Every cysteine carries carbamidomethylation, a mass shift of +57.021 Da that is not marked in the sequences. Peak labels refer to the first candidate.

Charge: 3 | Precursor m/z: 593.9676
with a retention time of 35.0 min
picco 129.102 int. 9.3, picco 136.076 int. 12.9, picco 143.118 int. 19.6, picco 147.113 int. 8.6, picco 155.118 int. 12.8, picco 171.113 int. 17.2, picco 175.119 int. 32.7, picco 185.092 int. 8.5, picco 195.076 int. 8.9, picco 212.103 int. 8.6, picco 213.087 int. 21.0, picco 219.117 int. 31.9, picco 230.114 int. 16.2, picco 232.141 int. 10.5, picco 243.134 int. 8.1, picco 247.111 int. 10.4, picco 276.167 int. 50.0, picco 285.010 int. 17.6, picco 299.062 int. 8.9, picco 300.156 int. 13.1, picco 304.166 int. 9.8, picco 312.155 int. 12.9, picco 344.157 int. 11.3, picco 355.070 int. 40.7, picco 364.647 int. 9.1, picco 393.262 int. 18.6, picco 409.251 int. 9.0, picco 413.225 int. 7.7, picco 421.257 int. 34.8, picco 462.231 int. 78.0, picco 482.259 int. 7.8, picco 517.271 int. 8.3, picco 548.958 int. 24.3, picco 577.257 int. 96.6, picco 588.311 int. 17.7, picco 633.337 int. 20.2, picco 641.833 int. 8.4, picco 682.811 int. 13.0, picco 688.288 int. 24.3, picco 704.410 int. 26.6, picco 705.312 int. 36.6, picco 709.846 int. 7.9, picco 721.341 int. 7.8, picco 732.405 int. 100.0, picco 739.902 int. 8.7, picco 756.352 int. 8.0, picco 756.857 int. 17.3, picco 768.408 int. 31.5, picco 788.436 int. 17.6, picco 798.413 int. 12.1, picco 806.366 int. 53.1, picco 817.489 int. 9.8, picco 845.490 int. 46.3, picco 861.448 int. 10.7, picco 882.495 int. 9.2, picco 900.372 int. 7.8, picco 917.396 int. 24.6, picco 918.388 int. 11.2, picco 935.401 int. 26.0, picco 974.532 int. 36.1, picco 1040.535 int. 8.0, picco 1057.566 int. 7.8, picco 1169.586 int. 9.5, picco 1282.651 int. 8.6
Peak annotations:
  175.119 y1 +R
  276.167 y2 +T
  462.231 y4 +GE
  577.257 y5 +D
  705.312 y6 +Q
  806.366 y7 +T
  935.401 y8 +E
  171.113 b2 +LG
  421.257 b4 +LH
  633.337 b6 +PD
  732.405 b7 +V
  845.490 b8 +I
  974.532 b9 +E
  688.288 y6-17
  344.157 y6-18^2
  917.396 y8-18
  918.388 y8-17
  1057.566 b10-18
  143.118 a2
  393.262 a4
  704.410 a7
  817.489 a8
  185.092 int PD-28
  212.103 int TQ-18
  213.087 int PD
  230.114 int TQ
  243.134 int IE
  312.155 int PDV
First choice: LGLHPDVIETQDGETR
Confidence in the match: secure
Mods: none
Calculated mass: 1778.8799 Da
Matched intensity: 65%
Protein: Glycosyl transferase (FRAAL1901, Q0RPI0)
Organism: Frankia alni
Precursor neutral mass: 1778.881 Da
Residues whose order the peaks leave open: L1-G2, L3-H4, P5-D6, G13-E14

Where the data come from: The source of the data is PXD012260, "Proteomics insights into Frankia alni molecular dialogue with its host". In terms of species, the sample is from Frankia alni ACN14a. Recorded for this sample: strain: ACN14a. Enzyme used for proteolysis: trypsin. Acquired on Q Exactive.